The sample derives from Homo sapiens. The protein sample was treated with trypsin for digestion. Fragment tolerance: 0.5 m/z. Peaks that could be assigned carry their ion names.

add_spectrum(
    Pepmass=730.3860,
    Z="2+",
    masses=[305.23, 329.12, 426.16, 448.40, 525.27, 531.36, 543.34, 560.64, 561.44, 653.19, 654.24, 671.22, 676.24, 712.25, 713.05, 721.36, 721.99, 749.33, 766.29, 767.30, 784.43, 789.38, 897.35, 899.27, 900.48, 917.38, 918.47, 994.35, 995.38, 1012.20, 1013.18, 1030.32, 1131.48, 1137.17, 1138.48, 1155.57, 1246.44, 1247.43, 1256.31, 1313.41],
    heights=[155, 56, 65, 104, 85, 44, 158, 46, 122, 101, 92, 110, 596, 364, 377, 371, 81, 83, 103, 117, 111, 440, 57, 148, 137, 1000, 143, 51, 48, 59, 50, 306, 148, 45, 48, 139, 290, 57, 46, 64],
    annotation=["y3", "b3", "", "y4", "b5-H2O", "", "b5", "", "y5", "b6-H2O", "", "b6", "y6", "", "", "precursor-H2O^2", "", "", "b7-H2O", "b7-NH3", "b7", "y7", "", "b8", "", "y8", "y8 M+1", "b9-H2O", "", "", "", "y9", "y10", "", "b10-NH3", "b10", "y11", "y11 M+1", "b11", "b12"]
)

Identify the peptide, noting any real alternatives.
#1 VNDTIQIDLE[Methyl]TGK, very likely

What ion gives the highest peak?
Assignment for m/z 917.38: y8, i.e. the last 8 residues (QIDLETGK), charge 1+.

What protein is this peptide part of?
Small ribosomal subunit protein eS4, X isoform (RPS4X, P62701), residues 156 to 168.

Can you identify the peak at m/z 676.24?
Assignment for m/z 676.24: y6, i.e. the last 6 residues (DLETGK), charge 1+.